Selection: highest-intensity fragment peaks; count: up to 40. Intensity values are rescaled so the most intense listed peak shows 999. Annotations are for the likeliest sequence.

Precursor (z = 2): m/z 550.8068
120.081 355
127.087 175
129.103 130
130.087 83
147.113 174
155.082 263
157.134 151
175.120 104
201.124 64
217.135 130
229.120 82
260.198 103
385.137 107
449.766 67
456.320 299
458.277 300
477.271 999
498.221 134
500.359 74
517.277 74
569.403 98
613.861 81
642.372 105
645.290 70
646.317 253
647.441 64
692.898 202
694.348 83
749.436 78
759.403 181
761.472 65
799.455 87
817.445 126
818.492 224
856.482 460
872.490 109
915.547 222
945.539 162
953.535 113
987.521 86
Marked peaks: 175.120 y1 +R; 517.277 y4 +NLD; 646.317 y5 +E; 759.403 y6 +L; 872.490 y7 +L; 987.521 y8 +D; 229.120 b2 +LD; 201.124 a2
Ranking:
1. LDLLENLDR (prob. 0.90)
PTMs: none; Precursor mass error: +10.6 ppm; Intensity explained: 14%
Probably co-isolated: ALPGNFVILR (2+, m/z 550.34): 500.359 y4; 761.472 y6; 818.492 y7; 915.547 y8

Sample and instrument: Experimental condition: material: cells; genotype: wild type; treatment: electron donor: methanol; dose: 20 mM; medium: sulfate basal medium with cobalt and vitamin B12; time: mid-exponential phase. Digestion enzyme: trypsin. Instrument: Orbitrap Exploris 480, HCD.